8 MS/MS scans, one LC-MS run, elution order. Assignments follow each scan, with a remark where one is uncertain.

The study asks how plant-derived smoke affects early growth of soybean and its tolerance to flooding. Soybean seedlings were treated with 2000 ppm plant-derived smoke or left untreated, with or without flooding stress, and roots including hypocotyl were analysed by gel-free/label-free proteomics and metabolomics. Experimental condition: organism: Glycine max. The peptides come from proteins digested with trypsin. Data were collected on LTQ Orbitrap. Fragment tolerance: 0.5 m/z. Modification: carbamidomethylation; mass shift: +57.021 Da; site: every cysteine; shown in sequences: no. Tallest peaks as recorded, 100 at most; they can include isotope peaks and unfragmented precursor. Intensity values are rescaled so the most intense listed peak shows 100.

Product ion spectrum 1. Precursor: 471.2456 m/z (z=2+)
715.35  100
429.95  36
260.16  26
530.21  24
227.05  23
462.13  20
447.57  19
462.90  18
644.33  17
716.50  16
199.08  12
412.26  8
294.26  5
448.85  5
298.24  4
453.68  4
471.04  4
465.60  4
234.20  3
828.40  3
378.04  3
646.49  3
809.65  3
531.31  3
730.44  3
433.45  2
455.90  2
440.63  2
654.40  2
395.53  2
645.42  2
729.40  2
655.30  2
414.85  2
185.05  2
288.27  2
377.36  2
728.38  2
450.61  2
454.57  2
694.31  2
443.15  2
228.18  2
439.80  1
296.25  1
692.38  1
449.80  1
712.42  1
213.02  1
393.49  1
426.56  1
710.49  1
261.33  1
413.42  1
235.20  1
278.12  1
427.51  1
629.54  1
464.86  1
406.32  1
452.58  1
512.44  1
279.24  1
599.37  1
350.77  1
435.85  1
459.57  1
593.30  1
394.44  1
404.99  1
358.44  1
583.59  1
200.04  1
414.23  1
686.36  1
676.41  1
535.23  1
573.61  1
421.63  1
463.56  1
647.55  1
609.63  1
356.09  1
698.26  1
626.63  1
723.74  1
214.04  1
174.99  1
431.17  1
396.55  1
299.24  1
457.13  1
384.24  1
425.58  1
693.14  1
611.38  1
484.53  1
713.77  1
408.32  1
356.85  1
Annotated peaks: 530.21 (y4), 644.33 (y5 +N), 715.35 (y6 +A), 828.40 (y7 +L), 227.05 (b2 +LL), 298.24 (b3 +A), 412.26 (b4 +N), 646.49 (b6 +PH), 199.08 (a2), 462.13 (p-H2O^2), 413.42 (b4 iso1), 531.31 (y4 iso1), 645.42 (y5 iso1), 647.55 (b6 iso1), 716.50 (y6 iso1)
Hits:
1. LLANPHYN [very strong, 99%]
Monoisotopic mass: 940.4767 Da | Precursor error: -0.0 ppm | Explained intensity: 53% | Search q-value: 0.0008

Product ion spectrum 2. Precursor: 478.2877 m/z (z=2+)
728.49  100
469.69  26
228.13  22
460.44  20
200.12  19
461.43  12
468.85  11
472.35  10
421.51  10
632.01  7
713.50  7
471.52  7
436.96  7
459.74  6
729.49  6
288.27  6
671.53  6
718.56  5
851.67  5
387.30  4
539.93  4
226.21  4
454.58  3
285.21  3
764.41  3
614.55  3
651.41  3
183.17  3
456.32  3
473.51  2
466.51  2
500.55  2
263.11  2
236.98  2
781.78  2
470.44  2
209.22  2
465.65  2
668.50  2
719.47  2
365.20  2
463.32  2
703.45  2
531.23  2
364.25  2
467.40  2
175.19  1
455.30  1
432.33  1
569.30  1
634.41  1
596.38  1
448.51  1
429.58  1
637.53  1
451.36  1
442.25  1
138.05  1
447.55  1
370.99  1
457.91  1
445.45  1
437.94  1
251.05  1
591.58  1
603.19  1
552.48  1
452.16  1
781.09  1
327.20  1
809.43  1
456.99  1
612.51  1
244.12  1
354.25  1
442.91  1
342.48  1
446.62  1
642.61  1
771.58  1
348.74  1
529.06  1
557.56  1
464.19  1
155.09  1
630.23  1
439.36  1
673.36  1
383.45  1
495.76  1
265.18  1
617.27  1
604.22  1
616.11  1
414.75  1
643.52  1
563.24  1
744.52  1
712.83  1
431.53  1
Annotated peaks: 288.27 (y2 +IR), 387.30 (y3 +V), 614.55 (y5 +NL), 671.53 (y6 +G), 728.49 (y7 +G), 421.51 (y8^2 +L), 228.13 (b2 +NL), 285.21 (b3 +G), 456.32 (b5 +GN), 651.41 (b7-NH3), 764.41 (b8-NH3), 200.12 (a2), 729.49 (y7 iso1)
Hits:
1. NLGGNLVIR [very strong, 99%]
Monoisotopic mass: 954.5611 Da | Precursor error: -0.2 ppm | Explained intensity: 45% | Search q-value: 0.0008

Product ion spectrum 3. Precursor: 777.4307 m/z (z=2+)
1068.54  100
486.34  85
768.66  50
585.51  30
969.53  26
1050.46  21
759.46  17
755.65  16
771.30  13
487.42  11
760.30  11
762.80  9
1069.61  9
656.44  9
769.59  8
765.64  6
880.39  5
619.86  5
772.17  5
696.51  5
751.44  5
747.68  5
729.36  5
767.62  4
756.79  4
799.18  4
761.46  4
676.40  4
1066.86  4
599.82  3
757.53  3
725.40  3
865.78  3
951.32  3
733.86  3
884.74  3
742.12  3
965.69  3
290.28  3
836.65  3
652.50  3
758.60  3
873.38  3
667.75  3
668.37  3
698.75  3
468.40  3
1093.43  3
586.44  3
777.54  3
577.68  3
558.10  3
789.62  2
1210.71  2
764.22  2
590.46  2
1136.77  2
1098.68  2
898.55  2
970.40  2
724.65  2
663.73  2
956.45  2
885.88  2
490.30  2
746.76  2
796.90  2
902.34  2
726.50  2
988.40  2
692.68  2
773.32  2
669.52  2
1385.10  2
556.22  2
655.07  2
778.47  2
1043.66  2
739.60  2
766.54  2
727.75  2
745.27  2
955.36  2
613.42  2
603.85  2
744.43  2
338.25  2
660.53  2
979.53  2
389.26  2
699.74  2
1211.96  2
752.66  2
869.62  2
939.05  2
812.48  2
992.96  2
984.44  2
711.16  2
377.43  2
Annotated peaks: 290.28 (y2 +DR), 389.26 (y3 +V), 585.51 (y5 +VP), 656.44 (y6 +A), 1068.54 (y10), 898.55 (b9), 969.53 (b10 +A), 652.50 (b7-H2O), 751.44 (b8-H2O), 486.34 (y4 or b5), 1050.46 (b11-H2O or y10-H2O), 768.66 (p-H2O^2), 586.44 (y5 iso1), 970.40 (b10 iso1), 1069.61 (y10 iso1)
Hits:
1. SVADIIAVEAVPVDR [very strong, 99%]
Monoisotopic mass: 1552.8461 Da | Precursor error: +0.5 ppm | Explained intensity: 54% | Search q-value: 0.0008

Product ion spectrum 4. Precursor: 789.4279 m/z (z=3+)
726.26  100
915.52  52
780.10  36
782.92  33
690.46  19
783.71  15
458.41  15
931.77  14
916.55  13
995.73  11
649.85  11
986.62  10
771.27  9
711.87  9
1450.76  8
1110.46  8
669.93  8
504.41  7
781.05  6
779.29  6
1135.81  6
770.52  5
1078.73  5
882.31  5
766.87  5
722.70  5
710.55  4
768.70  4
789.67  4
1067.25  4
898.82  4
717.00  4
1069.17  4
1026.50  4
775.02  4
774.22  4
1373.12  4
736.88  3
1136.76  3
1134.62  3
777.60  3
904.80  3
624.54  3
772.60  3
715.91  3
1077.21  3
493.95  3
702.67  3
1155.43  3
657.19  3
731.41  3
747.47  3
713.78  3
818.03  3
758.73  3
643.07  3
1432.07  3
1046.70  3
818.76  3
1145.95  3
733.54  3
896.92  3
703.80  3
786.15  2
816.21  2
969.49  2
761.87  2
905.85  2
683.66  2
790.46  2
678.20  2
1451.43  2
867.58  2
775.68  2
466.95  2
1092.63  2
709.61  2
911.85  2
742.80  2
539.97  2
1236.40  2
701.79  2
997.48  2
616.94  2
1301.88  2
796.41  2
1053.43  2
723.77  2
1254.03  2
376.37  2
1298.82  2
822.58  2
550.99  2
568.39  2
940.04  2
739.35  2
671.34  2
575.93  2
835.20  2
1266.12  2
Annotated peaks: 504.41 (y4), 731.41 (y7 +GAV), 915.52 (y9 +PS), 458.41 (y9^2), 986.62 (y10 +A), 777.60 (y16^2), 690.46 (b13^2), 1450.76 (b14 +A), 726.26 (b14^2), 818.03 (b16^2 +PS), 931.77 (b19^2 +GAV), 1110.46 (b22^2 +QTQ), 995.73 (b20^2 or y20-H2O^2), 782.92 (p-H2O^3), 916.55 (y9 iso1)
Hits:
1. LFPHLFGQPSAALAPSGAVQTQK with an M+1 precursor [very strong, 99%]
Monoisotopic mass: 2364.2590 Da | Explained intensity: 49% | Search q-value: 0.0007

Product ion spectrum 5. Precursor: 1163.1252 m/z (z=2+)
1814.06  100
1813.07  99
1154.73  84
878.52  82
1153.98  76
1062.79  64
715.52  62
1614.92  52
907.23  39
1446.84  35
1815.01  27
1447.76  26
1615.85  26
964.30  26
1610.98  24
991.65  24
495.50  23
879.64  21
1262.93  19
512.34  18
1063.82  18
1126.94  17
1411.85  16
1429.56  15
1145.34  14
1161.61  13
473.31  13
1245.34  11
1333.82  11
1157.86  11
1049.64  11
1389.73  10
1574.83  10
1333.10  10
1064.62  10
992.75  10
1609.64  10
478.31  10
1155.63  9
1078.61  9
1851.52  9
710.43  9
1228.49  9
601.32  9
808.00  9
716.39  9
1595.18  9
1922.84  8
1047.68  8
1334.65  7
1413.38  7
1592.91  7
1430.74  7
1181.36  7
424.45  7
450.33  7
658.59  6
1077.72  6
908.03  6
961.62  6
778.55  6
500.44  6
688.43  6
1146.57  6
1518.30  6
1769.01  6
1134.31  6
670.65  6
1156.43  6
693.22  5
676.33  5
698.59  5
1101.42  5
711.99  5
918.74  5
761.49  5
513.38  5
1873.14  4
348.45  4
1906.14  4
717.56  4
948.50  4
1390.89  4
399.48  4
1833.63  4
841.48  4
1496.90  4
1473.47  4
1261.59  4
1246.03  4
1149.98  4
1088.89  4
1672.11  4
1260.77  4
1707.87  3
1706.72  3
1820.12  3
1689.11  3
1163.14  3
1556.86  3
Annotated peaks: 473.31 (y4), 601.32 (y5 +Q), 715.52 (y6 +N), 878.52 (y7 +Y), 991.65 (y8 +L), 1062.79 (y9 +A), 1260.77 (y11 +VV), 1389.73 (y12 +E), 1614.92 (y14 +PQ), 808.00 (y14^2), 1813.07 (y16 +PT), 907.23 (y16^2), 1077.72 (y19^2 +NNL), 512.34 (b5), 710.43 (b7 +PT), 1333.82 (b13), 1446.84 (b14 +L), 495.50 (b5-NH3), 1047.68 (b10-NH3), 1592.91 (b15-NH3), 1906.14 (b18-NH3), 1153.98 (p-H2O^2), 513.38 (b5 iso1), 716.39 (y6 iso1), 879.64 (y7 iso1), 992.75 (y8 iso1), 1063.82 (y9 iso1), 1334.65 (b13 iso1), 1390.89 (y12 iso1), 1447.76 (b14 iso1), 1615.85 (y14 iso1), 1814.06 (y16 iso1)
Hits:
1. LGNNLPTPQEVVALYNQANIR with an M+1 precursor [very strong, 99%]
Monoisotopic mass: 2323.2284 Da | Explained intensity: 59% | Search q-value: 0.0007

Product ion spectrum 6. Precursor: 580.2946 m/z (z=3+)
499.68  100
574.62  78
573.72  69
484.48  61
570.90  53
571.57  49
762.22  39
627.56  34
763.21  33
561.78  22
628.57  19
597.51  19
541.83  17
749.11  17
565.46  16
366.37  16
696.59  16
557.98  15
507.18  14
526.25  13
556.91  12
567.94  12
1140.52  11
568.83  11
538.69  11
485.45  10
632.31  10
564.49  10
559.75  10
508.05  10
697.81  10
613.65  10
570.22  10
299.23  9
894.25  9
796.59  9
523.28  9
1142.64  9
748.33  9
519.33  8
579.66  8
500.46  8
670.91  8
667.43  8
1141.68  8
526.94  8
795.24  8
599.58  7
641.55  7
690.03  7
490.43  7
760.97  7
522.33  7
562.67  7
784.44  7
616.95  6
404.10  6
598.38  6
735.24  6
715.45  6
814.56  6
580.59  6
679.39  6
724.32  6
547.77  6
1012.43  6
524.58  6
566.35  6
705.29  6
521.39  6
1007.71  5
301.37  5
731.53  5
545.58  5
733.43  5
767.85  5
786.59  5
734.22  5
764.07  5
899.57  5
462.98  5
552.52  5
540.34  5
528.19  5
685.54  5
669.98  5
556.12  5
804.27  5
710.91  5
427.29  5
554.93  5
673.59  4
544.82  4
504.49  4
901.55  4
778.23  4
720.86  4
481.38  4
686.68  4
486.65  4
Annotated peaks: 597.51 (y5), 894.25 (y7 +CH), 1140.52 (y9 +M[Oxidation]V), 570.90 (y9^2), 627.56 (y10^2 +L), 749.11 (y12^2 +WG), 499.68 (y12^3), 571.57 (b9^2), 796.59 (y13-H2O^2), 299.23 (y5^2 or y7^3)
Hits:
1. KLWGLM[Oxidation]VCHHTSPR with an M+1 precursor [strong, 85%]
Monoisotopic mass: 1736.8603 Da | Explained intensity: 25% | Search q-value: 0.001

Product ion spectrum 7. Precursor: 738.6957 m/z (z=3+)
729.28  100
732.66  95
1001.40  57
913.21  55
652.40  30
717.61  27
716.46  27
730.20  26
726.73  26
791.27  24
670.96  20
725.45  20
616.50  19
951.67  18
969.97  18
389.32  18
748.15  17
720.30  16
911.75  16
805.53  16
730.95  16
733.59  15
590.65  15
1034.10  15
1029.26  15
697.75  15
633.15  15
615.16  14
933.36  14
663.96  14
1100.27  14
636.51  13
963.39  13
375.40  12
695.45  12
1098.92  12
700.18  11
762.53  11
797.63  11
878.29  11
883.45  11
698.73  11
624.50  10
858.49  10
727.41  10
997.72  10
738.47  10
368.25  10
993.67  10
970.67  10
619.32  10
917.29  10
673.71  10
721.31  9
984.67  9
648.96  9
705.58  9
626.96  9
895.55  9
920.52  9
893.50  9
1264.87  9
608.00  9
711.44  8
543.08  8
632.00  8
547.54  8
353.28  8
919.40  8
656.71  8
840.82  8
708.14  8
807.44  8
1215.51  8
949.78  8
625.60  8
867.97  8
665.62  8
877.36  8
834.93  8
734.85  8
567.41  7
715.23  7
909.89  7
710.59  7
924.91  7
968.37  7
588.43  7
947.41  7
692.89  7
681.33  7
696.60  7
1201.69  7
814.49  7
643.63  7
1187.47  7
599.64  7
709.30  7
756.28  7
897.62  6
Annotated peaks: 389.32 (y3 +NQK), 633.15 (y5 +DE), 867.97 (y14^2), 1029.26 (y18^2), 543.08 (b10^2), 616.50 (b11^2 +F), 717.61 (b13^2 +AM), 913.21 (b16^2 +FDE), 969.97 (b17^2 +N), 1034.10 (b18^2 +Q), 732.66 (p-H2O^3)
Hits:
1. RPGAPLETYVFAMFDENQK with an M+1 precursor [very strong, 99%]
Monoisotopic mass: 2212.0623 Da | Explained intensity: 21% | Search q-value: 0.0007

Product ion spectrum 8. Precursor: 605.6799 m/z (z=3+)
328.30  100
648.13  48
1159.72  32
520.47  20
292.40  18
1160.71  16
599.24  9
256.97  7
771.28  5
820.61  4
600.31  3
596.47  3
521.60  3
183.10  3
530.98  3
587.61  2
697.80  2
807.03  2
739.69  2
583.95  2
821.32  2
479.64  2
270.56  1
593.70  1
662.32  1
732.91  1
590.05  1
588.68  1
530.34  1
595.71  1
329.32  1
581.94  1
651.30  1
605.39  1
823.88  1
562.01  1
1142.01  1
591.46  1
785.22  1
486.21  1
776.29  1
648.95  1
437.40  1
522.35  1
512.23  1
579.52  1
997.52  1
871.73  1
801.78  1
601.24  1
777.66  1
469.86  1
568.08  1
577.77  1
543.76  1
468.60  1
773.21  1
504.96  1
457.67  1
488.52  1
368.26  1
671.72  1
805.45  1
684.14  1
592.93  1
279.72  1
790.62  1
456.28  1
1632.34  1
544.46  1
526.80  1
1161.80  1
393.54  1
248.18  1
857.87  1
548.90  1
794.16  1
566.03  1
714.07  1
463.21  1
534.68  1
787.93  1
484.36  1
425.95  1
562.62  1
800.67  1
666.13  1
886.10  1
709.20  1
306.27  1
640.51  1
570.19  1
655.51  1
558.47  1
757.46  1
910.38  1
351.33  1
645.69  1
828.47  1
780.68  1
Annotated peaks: no ion series assigned
Hits: no peptide assigned